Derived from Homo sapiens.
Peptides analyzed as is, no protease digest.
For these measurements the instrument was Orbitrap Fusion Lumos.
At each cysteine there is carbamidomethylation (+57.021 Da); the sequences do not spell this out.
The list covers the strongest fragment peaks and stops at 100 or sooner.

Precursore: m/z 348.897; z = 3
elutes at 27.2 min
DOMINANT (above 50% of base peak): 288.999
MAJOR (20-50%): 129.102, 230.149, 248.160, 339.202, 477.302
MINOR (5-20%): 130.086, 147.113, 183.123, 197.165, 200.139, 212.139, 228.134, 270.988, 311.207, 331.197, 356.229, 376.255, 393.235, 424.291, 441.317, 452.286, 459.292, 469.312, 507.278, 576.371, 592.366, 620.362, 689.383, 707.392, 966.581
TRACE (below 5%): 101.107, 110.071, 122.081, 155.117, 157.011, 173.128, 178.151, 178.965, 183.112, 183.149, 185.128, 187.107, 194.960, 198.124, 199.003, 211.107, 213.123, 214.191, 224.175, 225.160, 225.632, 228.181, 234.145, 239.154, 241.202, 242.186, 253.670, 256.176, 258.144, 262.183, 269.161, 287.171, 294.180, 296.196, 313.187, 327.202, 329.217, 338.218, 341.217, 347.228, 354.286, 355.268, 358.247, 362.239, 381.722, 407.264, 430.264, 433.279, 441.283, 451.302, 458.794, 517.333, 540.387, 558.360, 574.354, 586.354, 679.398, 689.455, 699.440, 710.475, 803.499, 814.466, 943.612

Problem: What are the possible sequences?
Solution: KLNLVTKTK [99%]

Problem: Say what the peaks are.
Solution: 147.11 y1; 248.16 y2; 376.26 y3; 477.30 y4; 239.15 y4^2+; 576.37 y5; 689.46 y6; 803.50 y7; 458.79 y8^2+; 242.19 b2; 356.23 b3; 469.31 b4; 129.10 y1-18; 130.09 y1-17; 230.15 y2-18; 358.25 y3-18; 459.29 y4-18; 558.36 y5-18; 224.18 b2-18; 225.16 b2-17; 338.22 b3-18; 339.20 b3-17; 451.30 b4-18; 452.29 b4-17; 101.11 a1; 214.19 a2; 441.32 a4; 200.14 internal LN-28; 228.13 internal LN; 311.21 internal VTK-18; 313.19 internal TKT-18; 327.20 internal NLV; 329.22 internal VTK; 331.20 internal TKT; 341.22 internal LNL; 430.26 internal VTKT

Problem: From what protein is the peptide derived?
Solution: WD repeat-containing protein 20 (WDR20, Q8TBZ3), residues 494 to 502.

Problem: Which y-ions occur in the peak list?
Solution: y1, y2, y3, y4, y5, y6, y7 and y8.